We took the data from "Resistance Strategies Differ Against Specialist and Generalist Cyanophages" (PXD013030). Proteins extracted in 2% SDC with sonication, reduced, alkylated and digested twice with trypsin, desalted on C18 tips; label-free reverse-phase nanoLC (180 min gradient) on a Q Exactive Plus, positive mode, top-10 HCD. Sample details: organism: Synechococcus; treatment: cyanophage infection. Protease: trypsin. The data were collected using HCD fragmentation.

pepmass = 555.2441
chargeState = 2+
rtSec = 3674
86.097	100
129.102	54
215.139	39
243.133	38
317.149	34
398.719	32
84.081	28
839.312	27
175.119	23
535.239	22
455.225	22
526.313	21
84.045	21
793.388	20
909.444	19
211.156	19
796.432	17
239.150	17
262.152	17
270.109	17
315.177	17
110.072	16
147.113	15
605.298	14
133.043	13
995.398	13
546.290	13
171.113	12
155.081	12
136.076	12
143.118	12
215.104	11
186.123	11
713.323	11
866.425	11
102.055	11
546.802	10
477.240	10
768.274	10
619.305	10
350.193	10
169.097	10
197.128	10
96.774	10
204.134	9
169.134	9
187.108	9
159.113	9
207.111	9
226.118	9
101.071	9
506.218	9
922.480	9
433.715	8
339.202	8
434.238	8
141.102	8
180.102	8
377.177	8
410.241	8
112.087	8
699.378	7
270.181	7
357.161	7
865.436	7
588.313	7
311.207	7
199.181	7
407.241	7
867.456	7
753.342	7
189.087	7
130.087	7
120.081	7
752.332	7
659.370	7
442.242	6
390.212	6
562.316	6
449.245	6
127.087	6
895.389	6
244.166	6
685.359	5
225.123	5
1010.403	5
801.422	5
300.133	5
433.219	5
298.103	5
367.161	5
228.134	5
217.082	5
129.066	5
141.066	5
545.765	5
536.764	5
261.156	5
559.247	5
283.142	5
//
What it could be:
1. VDEM(+15.99)LEDSR, probability 99%
Modified residues: oxidation on M4
Calculated monoisotopic mass: 1108.4707 Da
Precursor mass error: +2.7 ppm
Explained intensity: 19%
Measured neutral mass: 1108.474 Da
Stretches of unproven order: E3-M4
Fragment annotation: Imm-E-H2O at 84.045; Imm-L/I at 86.097; Imm-E at 102.055; Imm-R-NH3 at 112.087; y(1) at 175.119; a(2) at 187.108; b(2) at 215.104; y(2) at 262.152; y(3) at 377.177; y(4) at 506.218; y(5) at 619.305; y(7) at 895.389; y(8) at 1010.403
Probably mixed in: LELM(+15.99)QSSQR (2+), giving b(2) at 243.133; y(3) at 390.212; y(4) at 477.240; y(5) at 605.298; y(6) at 752.332